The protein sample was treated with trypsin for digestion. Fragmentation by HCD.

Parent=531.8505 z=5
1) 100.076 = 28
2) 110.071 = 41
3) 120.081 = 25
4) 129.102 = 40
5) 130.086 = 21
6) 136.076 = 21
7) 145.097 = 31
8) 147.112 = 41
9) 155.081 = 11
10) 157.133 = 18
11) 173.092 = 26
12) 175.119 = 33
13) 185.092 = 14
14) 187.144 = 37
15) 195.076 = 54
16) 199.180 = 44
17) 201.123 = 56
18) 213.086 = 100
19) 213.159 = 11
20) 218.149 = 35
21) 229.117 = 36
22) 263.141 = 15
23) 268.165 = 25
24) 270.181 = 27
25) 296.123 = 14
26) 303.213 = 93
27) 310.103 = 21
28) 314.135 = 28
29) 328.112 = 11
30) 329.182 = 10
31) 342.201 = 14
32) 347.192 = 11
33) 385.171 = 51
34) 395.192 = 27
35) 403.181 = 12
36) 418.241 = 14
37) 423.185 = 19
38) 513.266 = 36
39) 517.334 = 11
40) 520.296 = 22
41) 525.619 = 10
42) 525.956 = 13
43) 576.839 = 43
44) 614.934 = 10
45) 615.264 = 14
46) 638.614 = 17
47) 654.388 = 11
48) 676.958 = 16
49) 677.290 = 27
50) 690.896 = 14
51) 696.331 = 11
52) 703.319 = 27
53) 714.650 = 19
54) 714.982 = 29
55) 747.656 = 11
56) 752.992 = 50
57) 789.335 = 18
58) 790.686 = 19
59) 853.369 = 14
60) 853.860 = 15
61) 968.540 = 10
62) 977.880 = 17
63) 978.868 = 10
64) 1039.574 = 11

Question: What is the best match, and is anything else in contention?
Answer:
1. ATIIDLDAHQGN[+0.9840]GHERDFMDDKR (0.95)

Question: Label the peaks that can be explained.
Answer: 175.119 is y1, 303.213 is y2, 418.241 is y3, 703.319 is y11(2+), 789.335 is y13(2+), 853.369 is y14(2+), 614.934 is y15(3+), 638.614 is y16(3+), 676.958 is y17(3+), 714.650 is y18(3+), 752.992 is y19(3+), 790.686 is y20(3+), 173.092 is b2, 155.081 is b2-H2O, 268.165 is b3-H2O, 145.097 is a2, 342.201 is internal IID, 110.071 is immonium H, 120.081 is immonium F, 615.264 is y15(3+) 13C, 677.290 is y17(3+) 13C, 714.982 is y18(3+) 13C